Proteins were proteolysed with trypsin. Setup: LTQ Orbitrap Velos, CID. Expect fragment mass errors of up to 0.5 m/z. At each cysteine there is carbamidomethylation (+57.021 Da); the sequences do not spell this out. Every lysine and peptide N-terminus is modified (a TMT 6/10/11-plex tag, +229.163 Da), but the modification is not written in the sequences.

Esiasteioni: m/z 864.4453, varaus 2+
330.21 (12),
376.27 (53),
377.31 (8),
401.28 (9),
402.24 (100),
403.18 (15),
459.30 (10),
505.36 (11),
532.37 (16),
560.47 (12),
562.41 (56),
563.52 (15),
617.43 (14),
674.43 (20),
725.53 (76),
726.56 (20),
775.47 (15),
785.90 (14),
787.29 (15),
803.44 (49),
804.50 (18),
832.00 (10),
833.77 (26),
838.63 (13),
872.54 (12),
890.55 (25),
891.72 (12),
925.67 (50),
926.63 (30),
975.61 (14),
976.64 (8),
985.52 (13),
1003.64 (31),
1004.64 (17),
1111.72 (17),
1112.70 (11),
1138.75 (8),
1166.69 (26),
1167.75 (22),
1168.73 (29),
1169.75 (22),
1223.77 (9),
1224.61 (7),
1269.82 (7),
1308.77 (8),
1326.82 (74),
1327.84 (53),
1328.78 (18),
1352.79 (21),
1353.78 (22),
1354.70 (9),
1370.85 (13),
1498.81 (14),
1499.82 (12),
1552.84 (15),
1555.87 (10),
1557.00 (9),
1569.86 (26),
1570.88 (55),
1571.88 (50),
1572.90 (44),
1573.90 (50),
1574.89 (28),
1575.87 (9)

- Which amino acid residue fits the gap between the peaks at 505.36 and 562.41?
  That is a gap of 57.05, so it matches glycine (G) (residue mass 57.02).

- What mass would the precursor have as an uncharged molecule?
  With 1.00728 as the proton mass, (m/z − 1.00728) × 2 = 1726.876 Da.

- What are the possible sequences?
  GDGTGGESIYGEK
Estimated confidence: 0.99

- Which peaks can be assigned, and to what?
    376.27 y1
  377.31 y1 13C
  402.24 b2
  403.18 b2 13C
  459.30 b3
  505.36 y2
  532.37 a4
  560.47 b4
  562.41 y3
  563.52 y3 13C
  617.43 b5
  674.43 b6
  725.53 y4
  726.56 y4 13C
  775.47 a7
  803.44 b7
  804.50 b7 13C
  838.63 y5
  872.54 b8-H2O
  890.55 b8
  891.72 b8 13C
  925.67 y6
  926.63 y6 13C
  975.61 a9
  985.52 b9-H2O
  1003.64 b9
  1004.64 b9 13C
  1111.72 y8
  1112.70 y8 13C
  1138.75 a10
  1166.69 b10
  1167.75 b10 13C
  1168.73 y9
  1169.75 y9 13C
  1223.77 b11
  1224.61 b11 13C
  1269.82 y10
  1308.77 y11-H2O
  1326.82 y11
  1327.84 y11 13C
  1352.79 b12
  1353.78 b12 13C

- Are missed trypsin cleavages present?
  No, none.

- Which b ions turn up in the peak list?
  b2, b3, b4, b5, b6, b7, b8, b9, b10, b11 and b12.

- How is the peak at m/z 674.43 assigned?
  At m/z 674.43 the ion is b6, which denotes the first 6 residues (GDGTGG), charge 1+.